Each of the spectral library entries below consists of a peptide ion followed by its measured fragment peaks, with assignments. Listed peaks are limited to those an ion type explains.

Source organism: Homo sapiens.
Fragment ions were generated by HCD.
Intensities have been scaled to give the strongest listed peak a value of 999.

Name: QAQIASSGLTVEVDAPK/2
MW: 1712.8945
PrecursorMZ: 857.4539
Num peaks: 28
129.103 306 y1-H2O
147.113 103 y1
171.113 70 internal GL
172.108 87 a2
182.093 194 b2-H2O
183.077 196 b2-NH3
200.103 387 b2
226.155 224 y2-H2O
244.166 494 y2
310.151 408 b3-H2O
311.135 999 b3-NH3
313.188 90 internal AQI
315.204 265 y3
328.162 772 b3
423.234 106 b4-H2O
424.219 315 b4-NH3
430.231 196 y4
529.301 107 y5
658.343 272 y6
757.403 221 y7
840.459 377 y8-H2O
848.446 247 parent-H2O++
971.531 186 y9
1028.561 269 y10
1115.591 293 y11
1202.629 757 y12
1273.669 706 y13
1386.745 263 y14
Match probability: 0.99